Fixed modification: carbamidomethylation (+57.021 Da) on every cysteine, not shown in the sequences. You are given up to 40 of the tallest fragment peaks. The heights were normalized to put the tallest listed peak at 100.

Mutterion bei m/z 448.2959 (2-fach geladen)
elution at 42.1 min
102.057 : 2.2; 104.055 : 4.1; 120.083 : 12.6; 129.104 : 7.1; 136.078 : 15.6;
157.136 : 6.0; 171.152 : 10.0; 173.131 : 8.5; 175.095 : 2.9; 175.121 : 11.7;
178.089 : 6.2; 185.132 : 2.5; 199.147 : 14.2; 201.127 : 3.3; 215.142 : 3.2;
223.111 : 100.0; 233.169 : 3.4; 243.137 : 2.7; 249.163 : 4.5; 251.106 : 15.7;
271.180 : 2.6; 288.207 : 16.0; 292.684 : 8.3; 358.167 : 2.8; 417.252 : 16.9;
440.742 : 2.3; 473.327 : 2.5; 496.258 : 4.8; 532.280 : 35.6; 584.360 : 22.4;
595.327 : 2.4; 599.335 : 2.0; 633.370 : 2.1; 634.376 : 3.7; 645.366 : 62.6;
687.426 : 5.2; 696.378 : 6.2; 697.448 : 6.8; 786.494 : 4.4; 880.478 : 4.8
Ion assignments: 175.121 = y1 +R; 288.207 = y2 +I; 584.360 = y5 +PQA; 292.684 = y5²⁺; 697.448 = y6 +I; 199.147 = b2 +VV; 271.180 = y2-NH3; 171.152 = a2
Interpretation: VVIPQAIR
Est. probability: 0.99
Could also be: none found
Modifications: none
Elemental formula: C41H74N12O10
Error: +13.6 ppm
Explained intensity: 20%
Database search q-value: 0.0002
Protein: Glutamine ABC transporter substrate-binding protein GlnH (BTBSAS_90038, A0A1D2L6T5)
Position in protein: 635-642
Measured neutral mass: 894.577 Da

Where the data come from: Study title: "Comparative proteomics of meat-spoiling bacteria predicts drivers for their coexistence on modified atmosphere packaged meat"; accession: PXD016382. Digestion: trypsin. Acquisition: HCD on Q Exactive HF-X.